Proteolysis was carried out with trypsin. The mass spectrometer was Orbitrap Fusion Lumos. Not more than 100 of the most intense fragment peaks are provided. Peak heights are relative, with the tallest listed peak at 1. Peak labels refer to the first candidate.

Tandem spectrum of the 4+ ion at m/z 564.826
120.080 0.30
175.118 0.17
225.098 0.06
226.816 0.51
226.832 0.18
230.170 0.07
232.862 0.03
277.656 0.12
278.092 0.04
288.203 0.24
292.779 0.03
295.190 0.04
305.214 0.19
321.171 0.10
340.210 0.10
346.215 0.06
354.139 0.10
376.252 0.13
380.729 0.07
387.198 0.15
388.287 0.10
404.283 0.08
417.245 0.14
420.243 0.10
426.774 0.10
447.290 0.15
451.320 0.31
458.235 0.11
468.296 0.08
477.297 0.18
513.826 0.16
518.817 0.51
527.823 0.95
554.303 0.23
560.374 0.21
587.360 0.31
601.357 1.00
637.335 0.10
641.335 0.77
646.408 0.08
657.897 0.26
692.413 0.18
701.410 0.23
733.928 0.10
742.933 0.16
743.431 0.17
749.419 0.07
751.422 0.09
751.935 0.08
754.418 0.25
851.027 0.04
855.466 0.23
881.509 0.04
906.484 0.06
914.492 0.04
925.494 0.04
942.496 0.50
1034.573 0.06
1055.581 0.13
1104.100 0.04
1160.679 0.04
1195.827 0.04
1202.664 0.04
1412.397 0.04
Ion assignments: 120.080 [imm. F] | 175.118 [y1] | 225.098 [internal-SH] | 277.656 [y4^2] | 288.203 [y2] | 305.214 [whole tag] | 321.171 [y5^2] | 354.139 [internal-SHE] | 417.245 [y3] | 420.243 [b1] | 426.774 [b2^2] | 468.296 [b3-18^2] | 477.297 [b3^2] | 518.817 [b4-18^2] | 527.823 [b4^2] | 554.303 [y4] | 601.357 [b5^2] | 641.335 [y5] | 657.897 [b6^2] | 692.413 [b7-18^2] | 701.410 [b7^2] | 742.933 [b8-18^2] | 743.431 [b8-17^2] | 751.935 [b8^2] | 754.418 [y6] | 855.466 [y7] | 942.496 [y8] | 1055.581 [y9]
Ranked matches:
* [TMTpro]-DK[TMTpro]TTFISTISHELR: 99%
Elemental formula: C88[13C]14H168N22[15N]4O30 | Intensity explained: 66% | Cleavages seen: 13 of 13 | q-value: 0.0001 | Precursor neutral mass: 2255.275 Da